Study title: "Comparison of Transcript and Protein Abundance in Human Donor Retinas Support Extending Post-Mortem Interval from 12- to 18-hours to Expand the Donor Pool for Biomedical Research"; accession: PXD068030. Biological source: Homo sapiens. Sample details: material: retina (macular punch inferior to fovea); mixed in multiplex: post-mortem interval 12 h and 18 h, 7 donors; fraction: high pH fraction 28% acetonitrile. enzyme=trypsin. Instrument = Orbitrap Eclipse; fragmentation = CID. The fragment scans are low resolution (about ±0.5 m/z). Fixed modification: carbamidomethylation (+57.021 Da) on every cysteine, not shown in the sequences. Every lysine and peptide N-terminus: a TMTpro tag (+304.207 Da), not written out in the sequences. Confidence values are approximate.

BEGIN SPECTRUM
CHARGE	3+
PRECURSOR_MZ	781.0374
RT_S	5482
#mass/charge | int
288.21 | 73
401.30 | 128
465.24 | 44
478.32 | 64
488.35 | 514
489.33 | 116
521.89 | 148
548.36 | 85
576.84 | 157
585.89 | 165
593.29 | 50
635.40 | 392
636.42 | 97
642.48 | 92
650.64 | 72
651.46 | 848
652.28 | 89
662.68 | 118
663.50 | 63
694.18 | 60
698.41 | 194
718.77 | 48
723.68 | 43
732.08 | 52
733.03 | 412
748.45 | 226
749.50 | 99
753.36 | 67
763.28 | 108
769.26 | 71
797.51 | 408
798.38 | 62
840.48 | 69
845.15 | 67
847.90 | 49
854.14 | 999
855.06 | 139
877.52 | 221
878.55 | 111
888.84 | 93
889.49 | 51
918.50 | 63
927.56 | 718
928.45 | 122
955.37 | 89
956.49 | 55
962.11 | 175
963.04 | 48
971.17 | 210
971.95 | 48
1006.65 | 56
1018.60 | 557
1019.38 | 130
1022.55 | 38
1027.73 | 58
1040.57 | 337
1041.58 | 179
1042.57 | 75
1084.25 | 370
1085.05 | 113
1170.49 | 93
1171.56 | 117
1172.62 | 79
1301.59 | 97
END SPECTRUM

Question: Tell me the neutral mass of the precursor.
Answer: (m/z − 1.00728) × 3 = 2340.090 Da.

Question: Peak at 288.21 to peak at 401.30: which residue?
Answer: The observed gap, 113.09, agrees with the residue mass of leucine or isoleucine (L/I), 113.08.

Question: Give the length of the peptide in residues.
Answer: 16 residues.

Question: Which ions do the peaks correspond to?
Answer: 288.21 -> y(2) +IR, 401.30 -> y(3) +I, 488.35 -> y(4) +S, 635.40 -> y(5) +F, 748.45 -> y(6) +I, 877.52 -> y(7) +E, 1040.57 -> y(8) +Y, 1171.56 -> y(9) +M, 650.64 -> y(10)(2+) +Q, 465.24 -> b(1) +C, 593.29 -> b(2) +Q, 753.36 -> b(3) +C, 840.48 -> b(4) +S, 955.37 -> b(5) +D, 521.89 -> b(6)(2+) +S, 1170.49 -> b(7) +Q, 1301.59 -> b(8) +M, 651.46 -> b(8)(2+), 733.03 -> b(9)(2+) +Y, 797.51 -> b(10)(2+) +E, 854.14 -> b(11)(2+) +I, 927.56 -> b(12)(2+) +F, 971.17 -> b(13)(2+) +S, 1027.73 -> b(14)(2+) +I, 1084.25 -> b(15)(2+) +I, 1022.55 -> y(8)-H2O, 642.48 -> b(8)-H2O(2+), 918.50 -> b(12)-H2O(2+), 962.11 -> b(13)-H2O(2+), 1018.60 -> b(14)-H2O(2+), 489.33 -> y(4) 13C, 636.42 -> y(5) 13C, 749.50 -> y(6) 13C, 878.55 -> y(7) 13C, 956.49 -> b(5) 13C, 1041.58 -> y(8) 13C, 1172.62 -> y(9) 13C

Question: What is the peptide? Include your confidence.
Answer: CQCSDSQMYEIFSIIR
Assignment confidence: very strong, 99%